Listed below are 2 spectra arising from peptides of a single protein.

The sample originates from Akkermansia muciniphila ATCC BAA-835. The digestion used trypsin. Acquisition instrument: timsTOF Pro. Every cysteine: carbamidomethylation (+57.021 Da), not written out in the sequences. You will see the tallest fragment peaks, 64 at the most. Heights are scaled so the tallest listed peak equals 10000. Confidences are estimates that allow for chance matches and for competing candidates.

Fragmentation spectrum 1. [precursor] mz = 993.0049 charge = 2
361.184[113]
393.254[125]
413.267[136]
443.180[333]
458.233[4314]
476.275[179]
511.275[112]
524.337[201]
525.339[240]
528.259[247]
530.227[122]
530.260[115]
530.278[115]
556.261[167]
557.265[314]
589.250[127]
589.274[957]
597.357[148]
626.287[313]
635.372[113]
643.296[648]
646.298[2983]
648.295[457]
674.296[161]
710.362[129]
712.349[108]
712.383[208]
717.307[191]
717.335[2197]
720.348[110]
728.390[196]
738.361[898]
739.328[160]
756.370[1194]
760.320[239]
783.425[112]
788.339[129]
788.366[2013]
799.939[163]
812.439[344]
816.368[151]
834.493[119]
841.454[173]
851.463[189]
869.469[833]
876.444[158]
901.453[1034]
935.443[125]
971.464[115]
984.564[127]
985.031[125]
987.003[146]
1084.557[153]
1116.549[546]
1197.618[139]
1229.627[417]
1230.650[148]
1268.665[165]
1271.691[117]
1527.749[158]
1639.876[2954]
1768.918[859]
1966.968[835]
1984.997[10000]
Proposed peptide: SEEPLSIISQIAAGMPEGR
Assignment confidence: very strong, 99%
Peak identities:
361.184,y3+
443.180,b4+
458.233,y4+
556.261,b5+
589.274,y5+
643.296,b6+
646.298,y6+
717.335,y7+
738.361,b7-H2O+
756.370,b7+
788.366,y8+
851.463,b8-H2O+
869.469,b8+
876.444,y17-NH3++
901.453,y9+
1084.557,b10+
1116.549,y11+
1197.618,b11+
1229.627,y12+
1268.665,b12+
1527.749,b15+
1639.876,y16+
1768.918,y17+
1984.997,precursor+

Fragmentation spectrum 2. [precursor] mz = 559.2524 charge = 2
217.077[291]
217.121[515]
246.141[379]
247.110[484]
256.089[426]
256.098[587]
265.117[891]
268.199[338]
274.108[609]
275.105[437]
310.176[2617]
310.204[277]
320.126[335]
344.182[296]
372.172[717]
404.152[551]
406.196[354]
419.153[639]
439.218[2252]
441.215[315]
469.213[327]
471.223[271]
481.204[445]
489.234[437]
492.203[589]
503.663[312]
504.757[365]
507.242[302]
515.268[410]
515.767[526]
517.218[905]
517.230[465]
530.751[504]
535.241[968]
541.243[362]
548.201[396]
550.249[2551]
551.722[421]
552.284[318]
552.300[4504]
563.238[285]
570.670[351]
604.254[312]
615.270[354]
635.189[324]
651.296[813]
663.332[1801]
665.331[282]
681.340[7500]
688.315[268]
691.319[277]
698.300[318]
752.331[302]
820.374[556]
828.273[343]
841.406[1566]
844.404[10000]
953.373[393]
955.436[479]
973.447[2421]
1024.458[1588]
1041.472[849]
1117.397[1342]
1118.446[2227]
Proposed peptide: GSEYELEYK
Assignment confidence: very strong, 99%
Peak identities:
256.089,b3-H2O+
274.108,b3+
310.176,y2+
372.172,internal ELE
406.196,internal YEL
419.153,b4-H2O+
439.218,y3+
530.751,y8++
535.241,internal EYEL
548.201,b5-H2O+
550.249,precursor-H2O++
552.300,y4+
663.332,y5-H2O+
681.340,y5+
844.404,y6+
953.373,b8-H2O+
955.436,y7-H2O+
973.447,y7+

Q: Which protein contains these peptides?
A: UDP-N-acetylmuramoyl-L-alanyl-D-glutamate--2,6-diaminopimelate ligase (murE, B2UPL3).

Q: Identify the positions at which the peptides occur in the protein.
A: GSEYELEYK (285-293), SEEPLSIISQIAAGMPEGR (418-436).

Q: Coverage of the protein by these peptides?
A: 6% of the sequence (28 out of 501 residues).